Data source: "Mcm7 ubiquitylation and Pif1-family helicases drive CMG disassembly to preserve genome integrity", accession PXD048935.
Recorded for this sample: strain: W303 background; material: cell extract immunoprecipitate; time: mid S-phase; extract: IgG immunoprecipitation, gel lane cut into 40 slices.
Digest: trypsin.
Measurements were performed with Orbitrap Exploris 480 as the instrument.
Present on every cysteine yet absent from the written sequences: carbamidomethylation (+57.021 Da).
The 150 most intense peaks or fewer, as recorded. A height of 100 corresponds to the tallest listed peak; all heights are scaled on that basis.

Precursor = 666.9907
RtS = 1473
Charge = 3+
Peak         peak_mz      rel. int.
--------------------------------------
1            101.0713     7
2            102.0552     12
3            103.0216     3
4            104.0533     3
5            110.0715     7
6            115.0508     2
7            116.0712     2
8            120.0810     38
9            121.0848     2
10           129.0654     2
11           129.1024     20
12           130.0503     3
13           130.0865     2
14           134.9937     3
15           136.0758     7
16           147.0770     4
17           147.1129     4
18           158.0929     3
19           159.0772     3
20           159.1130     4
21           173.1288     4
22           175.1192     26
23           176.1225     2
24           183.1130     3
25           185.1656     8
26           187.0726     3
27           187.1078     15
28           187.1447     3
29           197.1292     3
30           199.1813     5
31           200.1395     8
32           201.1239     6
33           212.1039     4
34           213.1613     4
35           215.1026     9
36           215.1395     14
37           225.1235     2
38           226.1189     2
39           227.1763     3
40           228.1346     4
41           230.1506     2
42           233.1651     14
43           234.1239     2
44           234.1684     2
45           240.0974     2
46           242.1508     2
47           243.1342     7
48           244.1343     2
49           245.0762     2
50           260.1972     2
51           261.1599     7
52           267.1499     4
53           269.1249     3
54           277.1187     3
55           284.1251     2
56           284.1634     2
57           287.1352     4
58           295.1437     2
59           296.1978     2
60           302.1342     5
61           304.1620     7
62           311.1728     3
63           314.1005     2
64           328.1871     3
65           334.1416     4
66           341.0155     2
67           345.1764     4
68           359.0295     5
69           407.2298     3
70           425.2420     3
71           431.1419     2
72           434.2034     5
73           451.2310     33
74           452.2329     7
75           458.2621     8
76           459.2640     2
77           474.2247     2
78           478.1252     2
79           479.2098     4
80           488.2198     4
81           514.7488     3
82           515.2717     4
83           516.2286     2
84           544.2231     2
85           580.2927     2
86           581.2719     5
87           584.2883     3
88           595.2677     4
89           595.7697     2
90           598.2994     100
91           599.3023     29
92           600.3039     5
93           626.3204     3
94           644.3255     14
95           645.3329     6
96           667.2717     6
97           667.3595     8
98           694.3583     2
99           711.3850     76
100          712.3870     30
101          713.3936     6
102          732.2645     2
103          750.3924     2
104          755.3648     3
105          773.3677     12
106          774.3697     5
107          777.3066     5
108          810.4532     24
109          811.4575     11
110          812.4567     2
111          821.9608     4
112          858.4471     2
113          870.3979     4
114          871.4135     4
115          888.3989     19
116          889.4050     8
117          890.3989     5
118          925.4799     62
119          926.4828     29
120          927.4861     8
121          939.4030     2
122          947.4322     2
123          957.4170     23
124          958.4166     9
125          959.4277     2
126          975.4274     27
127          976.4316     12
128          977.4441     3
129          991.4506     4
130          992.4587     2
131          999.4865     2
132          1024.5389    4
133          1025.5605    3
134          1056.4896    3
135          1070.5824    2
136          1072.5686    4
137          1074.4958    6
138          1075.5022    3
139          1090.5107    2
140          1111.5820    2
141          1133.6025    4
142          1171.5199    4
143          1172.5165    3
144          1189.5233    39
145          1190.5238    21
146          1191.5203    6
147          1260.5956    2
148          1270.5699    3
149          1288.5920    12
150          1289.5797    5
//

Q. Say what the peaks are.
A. 175.1192 = y1, 304.1620 = y2, 451.2310 = y3, 226.1189 = y3(2+), 598.2994 = y4, 711.3850 = y5, 810.4532 = y6, 925.4799 = y7, 1024.5389 = y8, 1111.5820 = y9, 230.1506 = b2, 345.1764 = b3, 458.2621 = b4, 644.3255 = b6, 773.3677 = b7, 888.3989 = b8, 975.4274 = b9, 488.2198 = b9(2+), 1074.4958 = b10, 1189.5233 = b11, 595.2677 = b11(2+), 1288.5920 = b12, 158.0929 = y1-17, 287.1352 = y2-17, 434.2034 = y3-17, 580.2927 = y4-18, 581.2719 = y4-17, 694.3583 = y5-17, 626.3204 = b6-18, 755.3648 = b7-18, 957.4170 = b9-18, 479.2098 = b9-18(2+), 1056.4896 = b10-18, 1171.5199 = b11-18, 947.4322 = a9, 1260.5956 = a12, 159.0772 = int. GE-28, 159.1130 = int. SV-28, 185.1656 = int. VI-28, 187.0726 = int. GE, 187.1078 = int. SV, 213.1613 = int. VI, 215.1026 = int. VD, 233.1651 = int. IF-28, 245.0762 = int. ED, 261.1599 = int. IF, 267.1499 = int. FF-28, 277.1187 = int. FE, 284.1251 = int. DSV-18, 295.1437 = int. FF, 302.1342 = int. DSV, 328.1871 = int. DVI, 431.1419 = int. GEED, 102.0552 = imm. E, 120.0810 = imm. F, 121.0848 = imm. F iso1, 176.1225 = y1 iso1, 234.1684 = int. IF-28 iso1, 452.2329 = y3 iso1, 459.2640 = b4 iso1, 595.7697 = b11(2+) iso1, 599.3023 = y4 iso1, 600.3039 = y4 iso2, 645.3329 = b6 iso1, 712.3870 = y5 iso1, 713.3936 = y5 iso2, 774.3697 = b7 iso1, 811.4575 = y6 iso1, 812.4567 = y6 iso2, 889.4050 = b8 iso1, 926.4828 = y7 iso1, 927.4861 = y7 iso2, 958.4166 = b9-18 iso1, 959.4277 = b9-18 iso2, 976.4316 = b9 iso1, 1075.5022 = b10 iso1, 1172.5165 = b11-18 iso1, 1190.5238 = b11 iso1, 1191.5203 = b11 iso2

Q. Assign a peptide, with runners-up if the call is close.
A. KTDLGEEDSVDVIFFER [confident, 99%]

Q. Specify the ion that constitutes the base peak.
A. Identity of m/z 598.2994: y4 - the last 4 residues (FFER), charge 1+.

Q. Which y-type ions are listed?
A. y1, y2, y3, y4, y5, y6, y7, y8 and y9.

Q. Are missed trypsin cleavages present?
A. 1 missed, following K1.